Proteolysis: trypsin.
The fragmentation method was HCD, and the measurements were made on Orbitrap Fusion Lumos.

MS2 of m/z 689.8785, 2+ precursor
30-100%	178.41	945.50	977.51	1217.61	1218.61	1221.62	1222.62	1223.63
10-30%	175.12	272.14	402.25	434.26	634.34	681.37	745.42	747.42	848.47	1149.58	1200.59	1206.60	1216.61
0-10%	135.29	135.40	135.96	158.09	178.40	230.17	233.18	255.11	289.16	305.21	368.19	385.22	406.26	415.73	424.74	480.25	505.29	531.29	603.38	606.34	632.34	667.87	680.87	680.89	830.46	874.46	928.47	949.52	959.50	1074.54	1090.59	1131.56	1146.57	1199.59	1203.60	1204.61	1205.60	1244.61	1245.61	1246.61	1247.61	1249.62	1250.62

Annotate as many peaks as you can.
mz,ion
158.09,y1-NH3
175.12,y1
272.14,y2-NH3
289.16,y2
305.21,intact tag
385.22,y3-NH3
402.25,y3
406.26,a1
434.26,b1
505.29,b2
531.29,y4
606.34,a3
632.34,y5
634.34,b3
680.87,parent-H2O++
681.37,parent-NH3++
745.42,y6
747.42,b4
830.46,b5-H2O
848.47,b5
874.46,y7
928.47,y8-NH3
945.50,y8
949.52,a6
959.50,b6-H2O
977.51,b6
1090.59,b7

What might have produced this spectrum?
(+304.21)-EAELTEINR - 0.99

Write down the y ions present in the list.
y1, y2, y3, y4, y5, y6, y7 and y8.

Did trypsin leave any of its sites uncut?
Count: 0.